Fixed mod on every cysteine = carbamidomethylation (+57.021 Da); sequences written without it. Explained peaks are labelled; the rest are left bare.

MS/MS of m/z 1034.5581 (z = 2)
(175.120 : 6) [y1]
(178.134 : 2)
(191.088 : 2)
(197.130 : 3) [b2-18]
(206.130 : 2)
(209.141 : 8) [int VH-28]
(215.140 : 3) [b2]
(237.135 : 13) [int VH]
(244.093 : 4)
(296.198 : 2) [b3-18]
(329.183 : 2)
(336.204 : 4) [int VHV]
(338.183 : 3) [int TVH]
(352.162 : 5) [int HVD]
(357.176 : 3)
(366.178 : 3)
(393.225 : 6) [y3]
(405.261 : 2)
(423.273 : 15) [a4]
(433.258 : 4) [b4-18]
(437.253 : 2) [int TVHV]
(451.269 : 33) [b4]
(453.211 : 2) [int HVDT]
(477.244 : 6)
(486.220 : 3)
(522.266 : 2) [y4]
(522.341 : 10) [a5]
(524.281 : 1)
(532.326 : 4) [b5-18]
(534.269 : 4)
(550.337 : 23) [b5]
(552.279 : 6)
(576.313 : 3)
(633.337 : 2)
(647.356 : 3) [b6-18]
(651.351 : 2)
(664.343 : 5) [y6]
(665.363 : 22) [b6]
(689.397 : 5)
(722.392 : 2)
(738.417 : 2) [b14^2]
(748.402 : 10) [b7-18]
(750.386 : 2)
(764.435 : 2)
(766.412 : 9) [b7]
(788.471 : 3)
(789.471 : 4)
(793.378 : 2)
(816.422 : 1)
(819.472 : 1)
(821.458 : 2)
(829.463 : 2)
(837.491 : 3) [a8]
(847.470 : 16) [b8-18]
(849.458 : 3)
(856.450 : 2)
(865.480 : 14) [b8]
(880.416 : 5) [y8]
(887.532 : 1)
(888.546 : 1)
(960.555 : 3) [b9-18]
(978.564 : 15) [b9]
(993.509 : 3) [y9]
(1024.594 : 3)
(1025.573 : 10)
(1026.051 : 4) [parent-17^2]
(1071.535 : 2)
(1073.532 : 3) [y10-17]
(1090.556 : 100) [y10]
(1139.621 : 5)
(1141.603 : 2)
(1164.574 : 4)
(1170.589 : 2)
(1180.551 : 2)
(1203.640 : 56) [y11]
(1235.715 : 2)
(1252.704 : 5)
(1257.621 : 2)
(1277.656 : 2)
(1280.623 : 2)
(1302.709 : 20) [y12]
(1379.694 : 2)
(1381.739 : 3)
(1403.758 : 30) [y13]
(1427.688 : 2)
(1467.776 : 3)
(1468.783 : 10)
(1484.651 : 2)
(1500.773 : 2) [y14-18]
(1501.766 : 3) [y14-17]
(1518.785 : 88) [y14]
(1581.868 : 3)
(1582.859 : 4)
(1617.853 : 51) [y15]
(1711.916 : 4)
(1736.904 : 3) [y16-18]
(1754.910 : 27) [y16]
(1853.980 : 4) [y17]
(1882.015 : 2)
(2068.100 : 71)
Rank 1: LTVHVDTVLPLSEAAEAFR - almost certain
Modifications: none
Precursor error: +0.8 ppm
Matched intensity: 74%

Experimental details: Sample origin: Streptomyces rimosus subsp. rimosus. Sample conditions: material: cells. The sample was digested using trypsin. Acquired on Q Exactive HF. The software merged each recognised isotope cluster into one peak at charge 1.